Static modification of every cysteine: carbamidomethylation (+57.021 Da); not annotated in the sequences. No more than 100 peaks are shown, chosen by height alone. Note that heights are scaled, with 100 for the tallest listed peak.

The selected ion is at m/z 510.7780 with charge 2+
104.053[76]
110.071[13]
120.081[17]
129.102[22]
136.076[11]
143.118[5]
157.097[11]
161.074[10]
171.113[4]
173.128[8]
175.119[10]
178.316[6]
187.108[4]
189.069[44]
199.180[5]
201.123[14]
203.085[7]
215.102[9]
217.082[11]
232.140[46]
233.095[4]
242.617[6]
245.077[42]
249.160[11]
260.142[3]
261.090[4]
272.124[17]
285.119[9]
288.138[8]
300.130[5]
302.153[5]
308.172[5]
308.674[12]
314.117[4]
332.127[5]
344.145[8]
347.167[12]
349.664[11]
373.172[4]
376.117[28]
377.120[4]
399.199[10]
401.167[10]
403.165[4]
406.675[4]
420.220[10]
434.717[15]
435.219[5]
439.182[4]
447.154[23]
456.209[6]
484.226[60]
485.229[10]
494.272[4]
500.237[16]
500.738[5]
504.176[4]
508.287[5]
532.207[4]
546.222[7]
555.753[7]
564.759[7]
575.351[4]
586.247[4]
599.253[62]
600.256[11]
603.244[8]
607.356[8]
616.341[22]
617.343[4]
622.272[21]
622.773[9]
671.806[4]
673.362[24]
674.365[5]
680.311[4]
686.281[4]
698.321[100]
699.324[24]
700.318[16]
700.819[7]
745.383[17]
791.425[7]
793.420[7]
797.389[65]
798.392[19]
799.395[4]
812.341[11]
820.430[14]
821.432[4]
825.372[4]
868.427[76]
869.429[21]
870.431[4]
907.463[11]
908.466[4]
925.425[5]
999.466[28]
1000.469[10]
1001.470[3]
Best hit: LSFGPVGSTR
Confidence: 0.90
Elemental formula: C45H73N13O14 | Mass error: +1.4 ppm | Bond coverage: 7 of 9 | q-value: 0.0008 | Observed mass: 1019.541 Da
Annotation: 120.081 (immonium F); 173.128 (a2); 175.119 (y1); 201.123 (b2); 308.674 (y6(2+)); 420.220 (y4); 616.341 (y6); 617.343 (y6 13C); 673.362 (y7); 674.365 (y7 13C); 745.383 (b8); 820.430 (y8); 821.432 (y8 13C); 907.463 (y9); 908.466 (y9 13C)

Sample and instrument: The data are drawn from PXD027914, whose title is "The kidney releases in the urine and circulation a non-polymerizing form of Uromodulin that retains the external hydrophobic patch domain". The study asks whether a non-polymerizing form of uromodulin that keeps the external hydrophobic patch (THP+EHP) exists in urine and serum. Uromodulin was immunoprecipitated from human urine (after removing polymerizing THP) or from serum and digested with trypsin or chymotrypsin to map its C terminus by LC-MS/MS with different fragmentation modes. Recorded for this sample: organism: Homo sapiens; method: Orbitrap Fusion Lumos, trypsin digest, EThcD. Protein digestion was performed with trypsin. Note that fragmentation was by HCD.